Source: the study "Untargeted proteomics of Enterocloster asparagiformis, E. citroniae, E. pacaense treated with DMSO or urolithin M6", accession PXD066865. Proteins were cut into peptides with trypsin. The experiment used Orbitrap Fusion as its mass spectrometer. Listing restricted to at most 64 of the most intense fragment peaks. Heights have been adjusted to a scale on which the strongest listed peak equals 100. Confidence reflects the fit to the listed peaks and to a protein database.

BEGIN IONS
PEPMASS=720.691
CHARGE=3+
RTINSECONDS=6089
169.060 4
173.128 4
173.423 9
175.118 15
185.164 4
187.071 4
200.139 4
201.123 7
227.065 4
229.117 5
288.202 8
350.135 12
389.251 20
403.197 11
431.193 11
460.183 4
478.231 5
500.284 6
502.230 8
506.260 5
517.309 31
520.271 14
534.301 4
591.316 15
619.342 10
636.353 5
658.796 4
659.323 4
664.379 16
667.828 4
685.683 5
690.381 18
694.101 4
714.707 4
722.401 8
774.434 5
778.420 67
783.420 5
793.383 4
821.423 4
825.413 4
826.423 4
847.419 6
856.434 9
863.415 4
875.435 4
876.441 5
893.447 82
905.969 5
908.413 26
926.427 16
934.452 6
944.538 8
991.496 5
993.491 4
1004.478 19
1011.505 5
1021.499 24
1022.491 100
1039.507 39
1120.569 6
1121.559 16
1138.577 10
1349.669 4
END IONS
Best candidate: EGYVAKYDLVEDGGFQTIR (confidence 0.99)
Modifications: none; Calculated mass: 2159.0535 Da; Backbone bonds with an ion: 14 of 18; Source protein: Small ribosomal subunit protein uS8 (rpsH, C0CVH3); Precursor neutral mass: 2159.051 Da
Matched peaks:
- b2-H2O, 169.060
- y1, 175.118
- b2, 187.071
- internal AK, 200.139
- internal DL-CO, 201.123
- internal DL, 229.117
- y2, 288.202
- b3, 350.135
- y3, 389.251
- b4-H2O, 431.193
- internal AKYD, 478.231
- y4-NH3, 500.284
- b5-H2O, 502.230
- y4, 517.309
- y5, 664.379
- y7, 778.420
- b7-H2O, 793.383
- y15^2+, 856.434
- y8-H2O, 875.435
- y8, 893.447
- y16^2+, 905.969
- b8-H2O, 908.413
- b8, 926.427
- y9-H2O, 1004.478
- b9-H2O, 1021.499
- y9, 1022.491
- b9, 1039.507
- b10-H2O, 1120.569
- y10, 1121.559
- b10, 1138.577
- y12, 1349.669